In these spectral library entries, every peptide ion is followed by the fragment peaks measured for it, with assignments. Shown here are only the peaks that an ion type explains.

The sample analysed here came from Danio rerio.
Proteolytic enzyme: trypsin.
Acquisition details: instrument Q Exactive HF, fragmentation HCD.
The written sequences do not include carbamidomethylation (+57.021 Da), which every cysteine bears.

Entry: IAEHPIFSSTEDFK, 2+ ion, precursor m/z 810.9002
- 1327.605 (20) b12
- 1170.571 (100) y10
- 1073.511 (13) y9
- 960.430 (16) y8
- 808.433 (9) b7
- 801.893 (9) parent-H2O(2+)
- 654.320 (14) y11(2+)
- 451.230 (52) b4
- 423.237 (37) a4
- 409.208 (9) y3
- 338.146 (11) AEH internal
- 294.182 (34) y2
- 185.129 (11) b2
- 157.134 (9) a2
- 147.113 (21) y1
- 130.087 (8) y1-NH3
- 129.103 (30) y1-H2O
- 120.081 (17) imm. F
- 110.072 (59) imm. H
Confidence: near certain, 99%

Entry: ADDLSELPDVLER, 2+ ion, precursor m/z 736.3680
- 1285.654 (3) y11
- 1170.639 (5) y10
- 1057.554 (67) y9
- 1039.538 (3) y9-H2O
- 970.520 (34) y8
- 841.480 (40) y7
- 728.395 (100) y6
- 726.338 (3) b7-H2O
- 711.371 (4) y6-NH3
- 631.253 (5) b6
- 613.249 (7) b6-H2O
- 516.317 (16) y4
- 502.214 (4) b5
- 417.245 (4) y3
- 415.184 (7) b4
- 387.188 (11) a4
- 330.167 (3) LSE internal
- 316.151 (4) DLS internal
- 304.164 (4) y2
- 302.099 (59) b3
- 229.120 (5) DL internal
- 217.082 (5) SE internal
- 201.124 (13) LS internal
- 187.072 (11) b2
- 183.114 (4) LS-H2O internal
- 175.119 (16) y1
- 173.129 (4) LS-CO internal
- 159.078 (4) a2
Confidence: near certain, 99%

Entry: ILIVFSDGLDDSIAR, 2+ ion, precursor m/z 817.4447
- 1407.722 (15) y13
- 1294.630 (45) y12
- 1276.608 (4) y12-H2O
- 1195.559 (83) y11
- 1177.546 (5) y11-H2O
- 1048.494 (55) y10
- 1030.479 (3) y10-H2O
- 961.459 (23) y9
- 846.432 (38) y8
- 789.416 (5) y7
- 676.322 (8) y6
- 561.300 (15) y5
- 473.313 (6) LIVF internal
- 446.273 (17) y4
- 439.328 (8) b4
- 411.335 (5) a4
- 360.229 (9) IVF internal
- 340.260 (44) b3
- 326.244 (11) LIV internal
- 247.145 (5) VF internal
- 246.156 (4) y2
- 235.109 (3) FS internal
- 227.176 (100) b2
- 219.149 (5) VF-CO internal
- 213.160 (18) IV internal
- 201.124 (3) SI internal
- 199.181 (41) a2
- 185.165 (15) IV-CO internal
- 175.120 (11) y1
- 120.081 (25) imm. F
Confidence: near certain, 99%

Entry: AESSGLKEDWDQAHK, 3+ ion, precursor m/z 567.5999
- 1156.537 (14) y9
- 1028.444 (27) y8
- 899.398 (17) y7
- 815.378 (13) y14(2+)
- 806.380 (10) y14-H2O(2+)
- 784.376 (17) y6
- 750.865 (84) y13(2+)
- 741.856 (16) y13-H2O(2+)
- 707.344 (23) y12(2+)
- 663.821 (17) y11(2+)
- 598.299 (16) y5
- 578.773 (10) y9(2+)
- 483.269 (13) y4
- 284.173 (18) y2
- 266.163 (10) y2-H2O
- 201.088 (72) b2
- 173.093 (100) a2
- 159.091 (9) imm. W
- 147.113 (12) y1
- 130.086 (9) y1-NH3
- 129.103 (54) y1-H2O
- 110.072 (35) imm. H
Confidence: near certain, 99%